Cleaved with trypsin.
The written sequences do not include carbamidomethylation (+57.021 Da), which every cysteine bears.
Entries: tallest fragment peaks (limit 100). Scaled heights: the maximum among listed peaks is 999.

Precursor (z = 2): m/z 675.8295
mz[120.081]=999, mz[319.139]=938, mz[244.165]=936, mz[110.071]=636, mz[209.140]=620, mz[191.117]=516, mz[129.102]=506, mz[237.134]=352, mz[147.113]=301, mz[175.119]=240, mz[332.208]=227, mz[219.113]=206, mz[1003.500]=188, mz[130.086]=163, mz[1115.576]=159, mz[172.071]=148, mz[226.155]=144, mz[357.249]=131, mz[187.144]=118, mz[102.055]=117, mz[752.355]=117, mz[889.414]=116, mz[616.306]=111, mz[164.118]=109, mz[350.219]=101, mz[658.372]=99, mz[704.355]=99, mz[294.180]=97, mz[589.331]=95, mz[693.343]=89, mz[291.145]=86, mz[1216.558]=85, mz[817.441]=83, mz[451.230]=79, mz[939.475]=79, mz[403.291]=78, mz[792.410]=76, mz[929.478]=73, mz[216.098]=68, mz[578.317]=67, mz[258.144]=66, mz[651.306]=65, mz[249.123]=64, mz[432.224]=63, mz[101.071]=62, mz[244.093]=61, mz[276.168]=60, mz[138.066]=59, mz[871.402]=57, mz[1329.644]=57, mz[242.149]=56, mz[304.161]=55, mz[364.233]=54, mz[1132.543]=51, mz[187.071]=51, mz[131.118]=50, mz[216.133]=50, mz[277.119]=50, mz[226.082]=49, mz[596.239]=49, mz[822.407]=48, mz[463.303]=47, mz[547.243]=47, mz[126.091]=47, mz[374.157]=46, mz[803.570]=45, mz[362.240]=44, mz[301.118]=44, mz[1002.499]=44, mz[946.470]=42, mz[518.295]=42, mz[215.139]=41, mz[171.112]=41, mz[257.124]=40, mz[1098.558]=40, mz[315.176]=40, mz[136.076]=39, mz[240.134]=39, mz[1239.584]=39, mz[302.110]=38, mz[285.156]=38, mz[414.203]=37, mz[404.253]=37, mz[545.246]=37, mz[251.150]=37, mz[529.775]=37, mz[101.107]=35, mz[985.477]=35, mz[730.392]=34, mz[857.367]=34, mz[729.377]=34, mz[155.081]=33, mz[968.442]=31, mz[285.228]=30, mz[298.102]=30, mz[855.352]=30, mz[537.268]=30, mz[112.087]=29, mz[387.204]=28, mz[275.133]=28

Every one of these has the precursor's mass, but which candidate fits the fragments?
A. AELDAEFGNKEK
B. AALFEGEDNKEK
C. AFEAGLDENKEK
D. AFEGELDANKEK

AFEGELDANKEK, choice D. Matched b and y ions by option: 3 for A, 3 for B, 6 for C and 10 for D.

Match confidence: confident
Ion assignments:
m/z 101.107: imm. K
m/z 102.055: imm. E
m/z 120.081: imm. F
m/z 129.102: y(1)-H2O
m/z 130.086: y(1)-NH3
m/z 147.113: y(1)
m/z 191.117: a(2)
m/z 219.113: b(2)
m/z 258.144: y(2)-H2O
m/z 404.253: y(3)
m/z 518.295: y(4)
m/z 589.331: y(5)
m/z 704.355: y(6)
m/z 817.441: y(7)
m/z 946.470: y(8)
m/z 985.477: y(9)-H2O
m/z 1003.500: y(9)
m/z 1132.543: y(10)
Apparently also in the isolation window: HVLLHTNNEFK/2 at m/z 676.36, with b(2) 237.134, y(2) 294.180, b(3) 350.219, b(4) 463.303, y(4) 537.268, y(5) 651.306, y(6) 752.355, y(7) 889.414, y(8) 1002.499, y(9) 1115.576